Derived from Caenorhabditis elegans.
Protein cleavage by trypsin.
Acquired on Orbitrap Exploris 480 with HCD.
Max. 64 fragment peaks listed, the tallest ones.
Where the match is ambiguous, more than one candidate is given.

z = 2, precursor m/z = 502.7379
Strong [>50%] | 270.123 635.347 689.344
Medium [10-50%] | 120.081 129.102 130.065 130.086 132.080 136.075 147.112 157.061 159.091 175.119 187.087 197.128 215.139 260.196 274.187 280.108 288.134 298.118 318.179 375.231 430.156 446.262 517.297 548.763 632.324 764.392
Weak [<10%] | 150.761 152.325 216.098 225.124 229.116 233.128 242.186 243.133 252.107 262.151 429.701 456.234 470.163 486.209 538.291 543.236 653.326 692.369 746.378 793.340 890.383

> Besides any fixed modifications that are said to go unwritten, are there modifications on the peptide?
No reportable modification.

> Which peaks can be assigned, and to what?
| m/z | ion |
|---|---|
| 147.11 | y1 +K |
| 260.20 | y2 +I |
| 375.23 | y3 +D |
| 446.26 | y4 +A |
| 517.30 | y5 +A |
| 632.32 | y6 +D |
| 689.34 | y7 +G |
| 129.10 | y1-H2O |
| 130.09 | y1-NH3 |
| 242.19 | y2-H2O |
| 429.70 | y8-NH3++ |
| 298.12 | b2-H2O |
| 470.16 | b4-H2O |
| 288.13 | a2 |
| 159.09 | imm W |

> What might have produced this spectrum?
EWGDAADIK
Estimated confidence: 99%

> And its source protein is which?
Peroxiredoxin-like 2A (CELE_R53.5, Q22020), residues 197 to 205.

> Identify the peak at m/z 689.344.
For m/z 689.344, the assignment is y7: the last 7 residues (GDAADIK), charge 1+.

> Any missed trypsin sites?
Zero.